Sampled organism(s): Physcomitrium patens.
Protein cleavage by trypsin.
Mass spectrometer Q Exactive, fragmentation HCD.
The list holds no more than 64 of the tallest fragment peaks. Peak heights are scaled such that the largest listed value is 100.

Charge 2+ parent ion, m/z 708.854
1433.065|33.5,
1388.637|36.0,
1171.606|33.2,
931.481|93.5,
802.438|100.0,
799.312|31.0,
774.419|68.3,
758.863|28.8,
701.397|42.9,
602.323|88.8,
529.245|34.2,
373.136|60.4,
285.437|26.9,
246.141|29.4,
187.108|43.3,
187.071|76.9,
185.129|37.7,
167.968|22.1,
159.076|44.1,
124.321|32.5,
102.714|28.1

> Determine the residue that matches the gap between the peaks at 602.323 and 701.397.
A difference of 99.074 is observed; it matches valine (V), residue mass 99.068.

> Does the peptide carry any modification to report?
Negative.

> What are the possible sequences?
GEADIETVGLQER
Probability correct: 99%
Alternative assignments: none

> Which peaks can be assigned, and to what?
a2 (159.08) | b2 (187.07) | b4 (373.14) | y5 (602.32) | y6 (701.40) | y7 (802.44) | y8 (931.48)

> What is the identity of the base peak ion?
The ion y7 gives the peak at m/z 802.438; it corresponds to the last 7 residues (TVGLQER), charge 1+.

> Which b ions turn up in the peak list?
b2 and b4.